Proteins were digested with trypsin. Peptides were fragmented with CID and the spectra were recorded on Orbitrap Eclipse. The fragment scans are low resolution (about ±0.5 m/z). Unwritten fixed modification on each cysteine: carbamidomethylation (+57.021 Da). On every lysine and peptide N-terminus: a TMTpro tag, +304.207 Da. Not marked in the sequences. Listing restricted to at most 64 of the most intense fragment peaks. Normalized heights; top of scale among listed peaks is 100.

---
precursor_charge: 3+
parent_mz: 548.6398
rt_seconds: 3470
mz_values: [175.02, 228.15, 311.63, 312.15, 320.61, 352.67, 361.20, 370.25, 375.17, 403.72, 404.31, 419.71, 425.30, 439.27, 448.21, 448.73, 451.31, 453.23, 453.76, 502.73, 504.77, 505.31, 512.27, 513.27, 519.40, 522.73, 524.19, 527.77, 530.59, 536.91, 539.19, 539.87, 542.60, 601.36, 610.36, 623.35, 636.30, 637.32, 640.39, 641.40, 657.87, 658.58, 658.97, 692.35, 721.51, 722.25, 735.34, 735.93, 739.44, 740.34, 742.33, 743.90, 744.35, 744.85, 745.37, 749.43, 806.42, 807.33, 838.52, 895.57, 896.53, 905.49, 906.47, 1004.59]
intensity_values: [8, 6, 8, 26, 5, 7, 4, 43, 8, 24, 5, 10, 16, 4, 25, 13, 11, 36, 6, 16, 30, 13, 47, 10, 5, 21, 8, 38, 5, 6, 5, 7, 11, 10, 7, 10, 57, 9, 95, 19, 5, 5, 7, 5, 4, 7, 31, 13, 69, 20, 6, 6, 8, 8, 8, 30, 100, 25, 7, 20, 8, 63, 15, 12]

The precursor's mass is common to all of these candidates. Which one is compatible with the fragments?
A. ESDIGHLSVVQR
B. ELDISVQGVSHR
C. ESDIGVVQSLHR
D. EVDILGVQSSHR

Answer: C
Matched b and y ions by option: 10 for A, 3 for B, 19 for C and 3 for D.

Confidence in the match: confident
Ion assignments: 175.02 [y1], 312.15 [y2], 425.30 [y3], 512.27 [y4], 640.39 [y5], 320.61 [y5(2+)], 739.44 [y6], 370.25 [y6(2+)], 838.52 [y7], 419.71 [y7(2+)], 895.57 [y8], 448.21 [y8(2+)], 504.77 [y9(2+)], 636.30 [b3], 749.43 [b4], 806.42 [b5], 905.49 [b6], 453.23 [b6(2+)], 1004.59 [b7], 502.73 [b7(2+)], 610.36 [b9(2+)], 735.34 [b11(2+)], 623.35 [y5-17], 361.20 [y6-18(2+)], 439.27 [y8-18(2+)], 601.36 [b9-18(2+)], 657.87 [b10-18(2+)], 375.17 [b4(2+) or y10(3+)], 542.60 [precursor-18(3+)], 513.27 [y4 isotope], 637.32 [b3 isotope], 641.40 [y5 isotope], 740.34 [y6 isotope], 807.33 [b5 isotope], 896.53 [y8 isotope], 906.47 [b6 isotope]